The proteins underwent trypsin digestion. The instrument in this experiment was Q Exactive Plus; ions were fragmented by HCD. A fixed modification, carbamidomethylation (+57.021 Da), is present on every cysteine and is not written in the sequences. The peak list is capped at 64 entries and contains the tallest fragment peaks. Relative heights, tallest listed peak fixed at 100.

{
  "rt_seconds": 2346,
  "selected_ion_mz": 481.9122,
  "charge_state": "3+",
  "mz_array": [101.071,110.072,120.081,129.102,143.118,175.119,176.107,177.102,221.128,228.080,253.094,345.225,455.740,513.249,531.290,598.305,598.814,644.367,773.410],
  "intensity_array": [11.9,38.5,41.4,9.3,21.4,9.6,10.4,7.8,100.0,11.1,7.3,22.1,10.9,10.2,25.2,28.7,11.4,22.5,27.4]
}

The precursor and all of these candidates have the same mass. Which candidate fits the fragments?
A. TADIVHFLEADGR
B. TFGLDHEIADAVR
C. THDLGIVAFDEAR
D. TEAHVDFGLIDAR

B, peptide TFGLDHEIADAVR.

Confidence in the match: near certain, 99%
Ions assigned: a2 = 221.128 | imm F = 120.081 | imm H = 110.072 | y11++ = 598.305 | y7 = 773.410 | y5 = 531.290 | y6 = 644.367 | y3 = 345.225 | y8++ = 455.740 | y9++ = 513.249 | y1 = 175.119 | int(DH) = 253.094